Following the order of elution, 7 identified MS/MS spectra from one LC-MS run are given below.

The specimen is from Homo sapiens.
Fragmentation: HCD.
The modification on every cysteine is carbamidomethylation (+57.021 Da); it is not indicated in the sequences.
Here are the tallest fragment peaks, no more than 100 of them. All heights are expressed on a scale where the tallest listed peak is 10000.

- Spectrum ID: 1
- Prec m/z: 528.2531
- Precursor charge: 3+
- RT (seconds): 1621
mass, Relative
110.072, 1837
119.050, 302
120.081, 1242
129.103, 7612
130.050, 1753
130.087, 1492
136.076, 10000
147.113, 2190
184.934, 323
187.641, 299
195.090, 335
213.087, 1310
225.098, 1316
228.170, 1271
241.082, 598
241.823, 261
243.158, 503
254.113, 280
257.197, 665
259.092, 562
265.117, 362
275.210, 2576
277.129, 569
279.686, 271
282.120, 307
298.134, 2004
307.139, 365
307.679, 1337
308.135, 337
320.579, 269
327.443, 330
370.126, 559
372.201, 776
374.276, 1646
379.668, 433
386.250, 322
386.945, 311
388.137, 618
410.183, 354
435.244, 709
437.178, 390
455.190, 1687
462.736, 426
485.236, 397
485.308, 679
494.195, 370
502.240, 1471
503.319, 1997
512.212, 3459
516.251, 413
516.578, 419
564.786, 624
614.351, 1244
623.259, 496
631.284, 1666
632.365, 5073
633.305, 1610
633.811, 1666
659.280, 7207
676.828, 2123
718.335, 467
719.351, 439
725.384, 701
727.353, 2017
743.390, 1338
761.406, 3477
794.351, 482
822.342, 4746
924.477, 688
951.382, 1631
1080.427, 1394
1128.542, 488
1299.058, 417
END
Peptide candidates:
- [Acetyl]-STSHGFYEEEVKK (99%)
Chemical formula: C70H103N17O25
Measured neutral mass: 1581.737 Da
Fragment annotation:
y(1)	147.113
y(2)	275.210
y(3)	374.276
y(3)++	187.641
y(4)	503.319
y(5)	632.365
y(6)	761.406
y(7)	924.477
y(7)++	462.736
y(9)++	564.786
y(10)++	633.305
y(11)++	676.828
y(12)++	727.353
y(12)+++	485.236
b(1)	130.050
b(4)	455.190
b(5)	512.212
b(6)	659.280
b(7)	822.342
b(8)	951.382
b(9)	1080.427
y(1)-H2O	129.103
y(1)-NH3	130.087
y(2)-H2O	257.197
y(4)-H2O	485.308
y(4)-H2O++	243.158
y(5)-H2O	614.351
y(5)-H2O++	307.679
y(6)-H2O	743.390
y(6)-H2O++	372.201
b(2)-H2O	213.087
b(4)-H2O	437.178
b(5)-H2O	494.195
a(6)	631.284
a(7)	794.351
HG internal	195.090
SH internal	225.098
VK internal	228.170
EE-H2O internal	241.082
EE internal	259.092
SHG internal	282.120
EEE-H2O internal	370.126
EEE internal	388.137
H immonium	110.072
F immonium	120.081
Y immonium	136.076
y(10)++ 13C	633.811

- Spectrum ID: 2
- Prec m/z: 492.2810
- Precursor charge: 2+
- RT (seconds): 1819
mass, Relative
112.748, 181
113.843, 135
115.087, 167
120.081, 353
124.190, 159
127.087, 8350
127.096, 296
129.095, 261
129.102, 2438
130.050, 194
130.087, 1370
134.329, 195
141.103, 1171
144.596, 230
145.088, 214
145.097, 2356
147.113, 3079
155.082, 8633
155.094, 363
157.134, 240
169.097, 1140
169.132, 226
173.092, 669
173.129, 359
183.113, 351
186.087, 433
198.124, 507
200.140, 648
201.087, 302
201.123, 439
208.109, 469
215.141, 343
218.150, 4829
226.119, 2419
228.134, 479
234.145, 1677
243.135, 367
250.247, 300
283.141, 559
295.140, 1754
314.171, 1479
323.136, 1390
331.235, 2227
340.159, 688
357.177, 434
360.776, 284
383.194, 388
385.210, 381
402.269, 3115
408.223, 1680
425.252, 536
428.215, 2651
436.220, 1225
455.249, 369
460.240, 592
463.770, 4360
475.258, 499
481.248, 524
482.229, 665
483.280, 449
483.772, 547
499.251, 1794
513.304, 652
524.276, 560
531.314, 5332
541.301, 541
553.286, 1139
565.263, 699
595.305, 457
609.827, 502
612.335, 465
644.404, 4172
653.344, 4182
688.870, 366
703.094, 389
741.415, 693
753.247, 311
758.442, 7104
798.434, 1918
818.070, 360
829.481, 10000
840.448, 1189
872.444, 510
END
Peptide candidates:
- GPANLEAIAK (99%)
Chemical formula: C43H74N12O14
Measured neutral mass: 982.547 Da
Fragment annotation:
y(1)	147.113
y(2)	218.150
y(3)	331.235
y(4)	402.269
y(5)	531.314
y(6)	644.404
y(7)	758.442
y(8)	829.481
y(9)++	463.770
b(2)	155.082
b(3)	226.119
b(4)	340.159
y(1)-H2O	129.102
y(1)-NH3	130.087
y(2)-H2O	200.140
y(2)-NH3	201.123
y(5)-H2O	513.304
y(7)-NH3	741.415
b(3)-H2O	208.109
b(4)-NH3	323.136
b(5)-NH3	436.220
b(6)-NH3	565.263
a(2)	127.087
a(3)	198.124
precursor-H2O++	483.280
precursor-NH3++	483.772
PA-CO internal	141.103
PA internal	169.097
EA-CO internal	173.092
AN internal	186.087
EA internal	201.087
LE-CO internal	215.141
NL internal	228.134
LE internal	243.135
PAN internal	283.141
LEA internal	314.171
NLE internal	357.177
EAIA internal	385.210
ANLE internal	428.215

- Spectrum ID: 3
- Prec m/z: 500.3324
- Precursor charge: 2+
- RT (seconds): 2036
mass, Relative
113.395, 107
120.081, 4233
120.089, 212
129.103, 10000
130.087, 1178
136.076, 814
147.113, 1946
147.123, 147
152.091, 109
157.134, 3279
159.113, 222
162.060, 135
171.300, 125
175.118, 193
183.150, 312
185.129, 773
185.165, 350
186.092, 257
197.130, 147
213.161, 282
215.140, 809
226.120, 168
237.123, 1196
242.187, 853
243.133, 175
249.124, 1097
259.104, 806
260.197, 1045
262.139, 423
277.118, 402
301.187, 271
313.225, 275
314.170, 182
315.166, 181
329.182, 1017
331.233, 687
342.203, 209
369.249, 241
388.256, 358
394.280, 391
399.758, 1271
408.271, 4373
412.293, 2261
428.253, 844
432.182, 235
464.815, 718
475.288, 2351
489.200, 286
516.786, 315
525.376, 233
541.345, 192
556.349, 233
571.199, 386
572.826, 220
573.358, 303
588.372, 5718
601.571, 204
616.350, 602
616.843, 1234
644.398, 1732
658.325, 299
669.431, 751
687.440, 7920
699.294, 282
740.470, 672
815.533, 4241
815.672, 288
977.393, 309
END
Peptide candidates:
- ALKVLSGALK (99%)
Chemical formula: C46H86N12O12
Measured neutral mass: 998.650 Da
Fragment annotation:
y(1)	147.113
y(2)	260.197
y(3)	331.233
y(4)	388.256
y(5)	475.288
y(6)	588.372
y(7)	687.440
y(8)	815.533
y(8)++	408.271
y(9)++	464.815
b(2)	185.129
b(3)	313.225
b(4)	412.293
b(5)	525.376
b(7)	669.431
b(8)	740.470
y(1)-H2O	129.103
y(1)-NH3	130.087
y(2)-H2O	242.187
y(8)-NH3++	399.758
b(4)-H2O	394.280
a(2)	157.134
VL-CO internal	185.165
VL internal	213.161
LSGA internal	329.182

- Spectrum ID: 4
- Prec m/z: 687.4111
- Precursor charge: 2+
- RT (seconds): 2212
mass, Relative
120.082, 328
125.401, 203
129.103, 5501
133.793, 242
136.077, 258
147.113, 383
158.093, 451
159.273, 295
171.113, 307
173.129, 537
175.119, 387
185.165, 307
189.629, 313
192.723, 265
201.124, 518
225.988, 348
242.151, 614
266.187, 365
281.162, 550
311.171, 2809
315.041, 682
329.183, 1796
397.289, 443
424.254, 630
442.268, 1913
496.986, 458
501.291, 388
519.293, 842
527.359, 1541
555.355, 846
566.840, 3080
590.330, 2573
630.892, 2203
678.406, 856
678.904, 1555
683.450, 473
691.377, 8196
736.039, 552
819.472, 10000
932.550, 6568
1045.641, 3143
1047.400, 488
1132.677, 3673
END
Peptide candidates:
- [Acetyl]-AKSLLKTASLSGR (99%)
Chemical formula: C59H108N18O19
Measured neutral mass: 1372.808 Da
Fragment annotation:
y(1)	175.119
y(5)	519.293
y(6)	590.330
y(7)	691.377
y(8)	819.472
y(9)	932.550
y(10)	1045.641
y(11)	1132.677
y(11)++	566.840
y(12)++	630.892
b(2)	242.151
b(3)	329.183
b(4)	442.268
b(5)	555.355
b(6)	683.450
y(1)-NH3	158.093
b(3)-H2O	311.171
b(4)-H2O	424.254
a(5)	527.359
precursor-H2O++	678.406
precursor-NH3++	678.904
SL-CO internal	173.129
SL internal	201.124

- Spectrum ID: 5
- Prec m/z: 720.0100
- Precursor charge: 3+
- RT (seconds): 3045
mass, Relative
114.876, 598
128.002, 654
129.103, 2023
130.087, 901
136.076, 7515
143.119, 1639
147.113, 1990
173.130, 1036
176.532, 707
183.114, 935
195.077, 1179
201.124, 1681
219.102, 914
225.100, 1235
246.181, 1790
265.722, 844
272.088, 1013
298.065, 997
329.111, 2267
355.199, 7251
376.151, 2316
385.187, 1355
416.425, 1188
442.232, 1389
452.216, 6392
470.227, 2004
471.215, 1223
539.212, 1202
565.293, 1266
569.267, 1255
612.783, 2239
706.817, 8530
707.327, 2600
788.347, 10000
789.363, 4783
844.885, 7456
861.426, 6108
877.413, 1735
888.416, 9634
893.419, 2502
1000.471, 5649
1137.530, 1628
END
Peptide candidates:
- [Gln->pyro-Glu]-QTGLSLYSTSHGFYEEEVK (90%)
Chemical formula: C97H140N22O34
Measured neutral mass: 2157.008 Da
Fragment annotation:
y(1)	147.113
y(2)	246.181
y(8)	1000.471
y(9)	1137.530
y(9)++	569.267
y(10)++	612.783
y(12)++	706.817
y(13)++	788.347
y(14)++	844.885
y(15)++	888.416
b(5)	470.227
y(1)-H2O	129.103
y(1)-NH3	130.087
b(2)-H2O	195.077
b(5)-H2O	452.216
b(6)-H2O	565.293
a(5)	442.232
LS-CO internal	173.130
LS-H2O internal	183.114
LS internal	201.124
SH internal	225.100
Y immonium	136.076

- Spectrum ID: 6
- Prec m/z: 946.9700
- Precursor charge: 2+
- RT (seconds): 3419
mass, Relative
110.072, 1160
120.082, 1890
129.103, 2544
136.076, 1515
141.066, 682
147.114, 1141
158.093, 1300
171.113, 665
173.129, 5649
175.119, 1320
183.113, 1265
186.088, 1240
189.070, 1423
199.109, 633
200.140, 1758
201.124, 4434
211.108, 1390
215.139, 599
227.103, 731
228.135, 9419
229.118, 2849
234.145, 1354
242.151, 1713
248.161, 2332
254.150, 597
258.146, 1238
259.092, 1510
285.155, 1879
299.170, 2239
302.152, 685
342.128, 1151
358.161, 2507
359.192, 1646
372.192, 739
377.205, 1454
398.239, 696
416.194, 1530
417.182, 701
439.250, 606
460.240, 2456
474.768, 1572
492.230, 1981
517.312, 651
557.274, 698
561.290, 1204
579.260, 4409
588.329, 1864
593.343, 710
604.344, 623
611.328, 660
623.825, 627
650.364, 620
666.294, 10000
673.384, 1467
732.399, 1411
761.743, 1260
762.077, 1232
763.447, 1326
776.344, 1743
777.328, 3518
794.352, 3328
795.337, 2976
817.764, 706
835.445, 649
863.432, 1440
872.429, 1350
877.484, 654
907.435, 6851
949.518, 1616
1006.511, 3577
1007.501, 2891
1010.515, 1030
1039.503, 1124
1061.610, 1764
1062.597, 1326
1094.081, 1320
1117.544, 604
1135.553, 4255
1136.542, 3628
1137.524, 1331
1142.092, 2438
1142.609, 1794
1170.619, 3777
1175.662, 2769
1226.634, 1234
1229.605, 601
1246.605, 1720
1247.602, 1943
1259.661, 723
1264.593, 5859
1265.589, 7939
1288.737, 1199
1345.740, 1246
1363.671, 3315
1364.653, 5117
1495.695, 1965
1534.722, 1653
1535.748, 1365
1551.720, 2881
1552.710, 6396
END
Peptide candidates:
- LNIGMVEEVLQSSDETK with an M+1 precursor (90%)
Chemical formula: C79H134N20O31S
Measured neutral mass: 1891.925 Da (M+1 peak)
Fragment annotation:
y(1)	147.114
y(2)	248.161
y(3)	377.205
y(4)	492.230
y(5)	579.260
y(6)	666.294
y(7)	794.352
y(8)	907.435
y(9)	1006.511
y(10)	1135.553
y(11)	1264.593
y(12)	1363.671
y(14)	1551.720
b(2)	228.135
b(4)	398.239
b(11)	1226.634
y(1)-H2O	129.103
y(3)-H2O	359.192
y(7)-H2O	776.344
y(7)-NH3	777.328
y(10)-H2O	1117.544
b(2)-NH3	211.108
b(6)-NH3	611.328
a(2)	200.140
NIG internal	285.155
IGM internal	302.152
VEE internal	358.161
NIGM internal	416.194
GMVE internal	417.182
y(11) 13C	1265.589
y(14) 13C	1552.710

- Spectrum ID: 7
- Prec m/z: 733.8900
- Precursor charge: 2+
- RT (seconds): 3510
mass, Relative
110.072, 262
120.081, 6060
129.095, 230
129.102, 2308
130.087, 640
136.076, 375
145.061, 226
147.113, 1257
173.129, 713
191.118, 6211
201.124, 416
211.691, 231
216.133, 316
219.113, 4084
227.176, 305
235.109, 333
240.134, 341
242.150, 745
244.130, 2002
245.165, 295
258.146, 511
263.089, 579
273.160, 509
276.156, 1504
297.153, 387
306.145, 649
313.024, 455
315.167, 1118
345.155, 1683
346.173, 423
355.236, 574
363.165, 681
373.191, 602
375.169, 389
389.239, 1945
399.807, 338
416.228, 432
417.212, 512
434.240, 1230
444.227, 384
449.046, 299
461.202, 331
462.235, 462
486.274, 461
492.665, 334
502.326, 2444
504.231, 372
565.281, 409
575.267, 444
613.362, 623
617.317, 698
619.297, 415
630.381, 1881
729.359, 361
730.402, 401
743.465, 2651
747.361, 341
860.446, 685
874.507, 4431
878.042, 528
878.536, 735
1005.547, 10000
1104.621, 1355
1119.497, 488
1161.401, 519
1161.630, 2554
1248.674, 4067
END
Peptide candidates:
- AFSGVMMLQLLEK (99%)
Chemical formula: C66H111N15O18S2
Measured neutral mass: 1465.765 Da
Fragment annotation:
y(1)	147.113
y(2)	276.156
y(3)	389.239
y(4)	502.326
y(5)	630.381
y(6)	743.465
y(7)	874.507
y(8)	1005.547
y(9)	1104.621
y(10)	1161.630
y(11)	1248.674
b(2)	219.113
b(3)	306.145
b(4)	363.165
b(5)	462.235
y(1)-H2O	129.102
y(1)-NH3	130.087
y(2)-H2O	258.146
y(5)-NH3	613.362
b(4)-H2O	345.155
b(5)-H2O	444.227
b(6)-H2O	575.267
a(2)	191.118
a(5)	434.240
SG internal	145.061
LL internal	227.176
FS internal	235.109
LQ internal	242.150
SGV internal	244.130
MM internal	263.089
LQL internal	355.236
MLQ internal	373.191
SGVM internal	375.169
MLQL internal	486.274
MMLQ internal	504.231
F immonium	120.081